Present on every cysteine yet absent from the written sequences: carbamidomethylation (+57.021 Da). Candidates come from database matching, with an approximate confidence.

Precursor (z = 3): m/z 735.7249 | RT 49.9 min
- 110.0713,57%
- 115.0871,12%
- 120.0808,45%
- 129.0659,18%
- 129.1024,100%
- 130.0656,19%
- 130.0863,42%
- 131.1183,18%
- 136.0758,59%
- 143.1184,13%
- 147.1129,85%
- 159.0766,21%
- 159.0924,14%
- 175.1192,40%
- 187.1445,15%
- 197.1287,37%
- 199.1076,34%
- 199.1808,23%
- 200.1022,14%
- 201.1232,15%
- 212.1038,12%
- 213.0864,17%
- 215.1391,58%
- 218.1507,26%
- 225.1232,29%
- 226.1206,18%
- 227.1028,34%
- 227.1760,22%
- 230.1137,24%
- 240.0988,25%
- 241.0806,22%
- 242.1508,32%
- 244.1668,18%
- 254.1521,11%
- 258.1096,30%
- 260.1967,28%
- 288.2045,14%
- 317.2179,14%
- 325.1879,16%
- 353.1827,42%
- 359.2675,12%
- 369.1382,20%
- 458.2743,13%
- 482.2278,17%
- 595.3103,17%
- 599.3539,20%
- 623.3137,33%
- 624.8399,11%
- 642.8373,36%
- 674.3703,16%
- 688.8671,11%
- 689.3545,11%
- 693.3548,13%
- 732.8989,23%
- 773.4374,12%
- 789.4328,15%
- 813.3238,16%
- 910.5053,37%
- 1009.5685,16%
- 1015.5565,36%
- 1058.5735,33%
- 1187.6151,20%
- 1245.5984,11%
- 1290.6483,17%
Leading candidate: ELQEQLAQQQVHVELDVAK
Assignment confidence: firm
Chemical formula: C95H157N27O33; Monoisotopic mass: 2204.1437 Da; Explained intensity: 38%; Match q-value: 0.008; Order not fixed by the main ion series: E1-Q5, A7-Q10, E14-D16
Fragment annotation:
m/z 147.1129: y1
m/z 218.1507: y2
m/z 317.2179: y3
m/z 674.3703: y6
m/z 773.4374: y7
m/z 910.5053: y8
m/z 1009.5685: y9
m/z 732.8989: y13^2
m/z 789.4328: y14^2
m/z 129.1024: y1-18
m/z 130.0863: y1-17
m/z 201.1232: y2-17
m/z 624.8399: y11-17^2
m/z 688.8671: y12-17^2
m/z 225.1232: b2-18
m/z 353.1827: b3-18
m/z 482.2278: b4-18
m/z 215.1391: a2
m/z 110.0713: imm H

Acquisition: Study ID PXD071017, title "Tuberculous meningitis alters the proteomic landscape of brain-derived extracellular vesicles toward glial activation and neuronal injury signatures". Sample: Oryctolagus cuniculus. Brain tissue EVs isolated by differential centrifugation and size exclusion chromatography; SDS solubilization, trypsin/LysC digestion, C18 desalting; nanoLC-MS/MS on Orbitrap Exploris 240, 110 min gradient, label-free. Digestion enzyme: trypsin. Instrument: Orbitrap Exploris 240.